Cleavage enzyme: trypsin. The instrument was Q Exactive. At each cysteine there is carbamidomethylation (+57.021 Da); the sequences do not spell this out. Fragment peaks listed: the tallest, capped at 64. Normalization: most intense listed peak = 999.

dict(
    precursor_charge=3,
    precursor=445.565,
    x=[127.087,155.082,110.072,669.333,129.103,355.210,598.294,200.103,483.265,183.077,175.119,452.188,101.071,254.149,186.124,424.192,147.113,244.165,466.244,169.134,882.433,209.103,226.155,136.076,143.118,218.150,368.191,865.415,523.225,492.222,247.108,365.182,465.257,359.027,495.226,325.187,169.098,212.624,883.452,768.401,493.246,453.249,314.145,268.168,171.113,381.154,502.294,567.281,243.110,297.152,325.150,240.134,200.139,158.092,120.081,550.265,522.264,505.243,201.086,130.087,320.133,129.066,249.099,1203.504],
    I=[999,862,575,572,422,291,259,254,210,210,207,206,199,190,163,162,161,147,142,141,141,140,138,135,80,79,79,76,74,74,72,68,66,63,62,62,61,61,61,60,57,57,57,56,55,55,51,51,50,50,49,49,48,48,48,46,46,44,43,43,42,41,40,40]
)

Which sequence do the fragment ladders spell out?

Charge 3+ and m/z 445.565 put the neutral mass of the precursor at 1333.673 Da.

Reading from the C-terminal end, the y series starts at water plus a proton (19.018):
y1 147.113: +128.095 = K
y2 218.150: +71.037 = A
y3 355.210: +137.060 = H
y4 483.265: +128.055 = Q
y5 598.294: +115.029 = D
y6 669.333: +71.039 = A
y7 768.401: +99.068 = V
y8 882.433: +114.032 = N
The whole peptide (MH+) lies 452.25 above the last y ion, matching an unread stretch

We read the b series from the N-terminus, starting from a proton (1.007):
b2 155.082: +154.075 = maybe G + P; order not shown
b3 254.149: +99.067 = V
b4 325.187: +71.038 = A
b5 453.249: +128.062 = Q
b6 567.281: +114.032 = N

The steps fix [154.075 Da]VAQNVADQHAK, where a mass stands for residues that they leave open.

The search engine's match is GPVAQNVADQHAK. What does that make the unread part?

GP weighs 154.074, for the gap of 154.075.
The peptide's calculated mass is 1333.674 Da.

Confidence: 0.99
Annotated peaks: 101.071 = Imm-Q; 110.072 = Imm-H; 127.087 = a2; 129.103 = y1-H2O; 130.087 = y1-NH3; 143.118 = internal-VA-CO; 147.113 = y1; 155.082 = b2; 171.113 = internal-VA; 200.103 = internal-AQ; 200.139 = y2-H2O; 209.103 = internal-HA; 218.150 = y2; 226.155 = a3; 243.110 = internal-QN; 254.149 = b3; 268.168 = internal-PVA; 314.145 = internal-AQN; 325.187 = b4; 355.210 = y3; 381.154 = internal-DQH; 452.188 = internal-ADQH; 453.249 = b5; 465.257 = y4-H2O; 466.244 = y4-NH3; 483.265 = y4; 550.265 = b6-NH3; 567.281 = b6; 598.294 = y5; 669.333 = y6; 768.401 = y7; 865.415 = y8-NH3; 882.433 = y8